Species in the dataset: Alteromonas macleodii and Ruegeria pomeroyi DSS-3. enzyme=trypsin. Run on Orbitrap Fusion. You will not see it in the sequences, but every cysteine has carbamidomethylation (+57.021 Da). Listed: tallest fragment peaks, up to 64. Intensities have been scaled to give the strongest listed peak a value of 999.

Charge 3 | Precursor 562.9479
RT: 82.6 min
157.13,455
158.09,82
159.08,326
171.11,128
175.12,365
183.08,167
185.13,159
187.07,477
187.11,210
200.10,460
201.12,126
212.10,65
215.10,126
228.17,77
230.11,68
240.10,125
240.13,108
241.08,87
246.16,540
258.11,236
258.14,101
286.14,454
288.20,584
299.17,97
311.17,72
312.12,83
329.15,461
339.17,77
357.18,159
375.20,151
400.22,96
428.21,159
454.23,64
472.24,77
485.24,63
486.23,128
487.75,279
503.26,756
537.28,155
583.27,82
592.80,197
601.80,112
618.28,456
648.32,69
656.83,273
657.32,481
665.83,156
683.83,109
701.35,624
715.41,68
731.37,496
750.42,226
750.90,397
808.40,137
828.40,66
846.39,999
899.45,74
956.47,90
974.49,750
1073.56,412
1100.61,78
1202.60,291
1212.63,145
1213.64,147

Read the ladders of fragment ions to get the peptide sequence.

Neutral precursor mass: 1685.822 Da, from m/z 562.9479 at charge 3+.

y ions in order from the C-terminus, measured from water plus a proton (19.018):
y1 175.12: +156.10 = R
y2 246.16: +71.04 = A
y3 375.20: +129.04 = E
y4 503.26: +128.06 = Q
y5 618.28: +115.02 = D
y6 731.37: +113.09 = L/I
y7 846.39: +115.02 = D
y8 974.49: +128.10 = K
y9 1073.56: +99.07 = V
y10 1202.60: +129.04 = E
How far from the last y ion to MH+? 484.23 = unidentified residues

b series, N-terminal end first, starting from the mass of a proton (1.007):
b 187.07: +186.06 = a gap that fits W, or A + D, or E + G (order open)
b 286.14: +99.07 = V
b 357.18: +71.04 = A
b 956.47: +599.29 = unidentified residues

Given the precursor mass, the b ion at 357.18 and the y ion at 1202.60 break bonds that are 128.06 apart: Q

What the steps support is [186.06 Da]VAQEVKDLDQEAR; they leave the rest open. Leu and Ile weigh the same, so both are written L.

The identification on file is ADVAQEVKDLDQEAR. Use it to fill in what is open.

The gap of 186.06 is AD, calculated 186.064.
Peptide mass: 1685.822 Da (calculated).

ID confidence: almost certain, 99%
Explained peaks: 175.12 [y1]; 246.16 [y2]; 375.20 [y3]; 503.26 [y4]; 618.28 [y5]; 731.37 [y6]; 846.39 [y7]; 974.49 [y8]; 487.75 [y8 2+]; 1073.56 [y9]; 537.28 [y9 2+]; 1202.60 [y10]; 601.80 [y10 2+]; 665.83 [y11 2+]; 701.35 [y12 2+]; 808.40 [y14 2+]; 187.07 [b2]; 286.14 [b3]; 357.18 [b4]; 956.47 [b9]; 592.80 [b11 2+]; 656.83 [b12 2+]; 158.09 [y1-NH3]; 485.24 [y4-H2O]; 486.23 [y4-NH3]; 657.32 [y11-NH3 2+]; 339.17 [b4-H2O]; 159.08 [a2]; 258.14 [a3]; 171.11 [VA internal]; 187.11 [DV-CO internal]; 200.10 [AQ internal]; 215.10 [DV internal]; 228.17 [VK internal]; 230.11 [QE-CO internal]; 240.10 [QE-H2O internal]; 258.11 [QE internal]; 299.17 [VAQ internal]; 329.15 [AQE internal]; 428.21 [VAQE internal]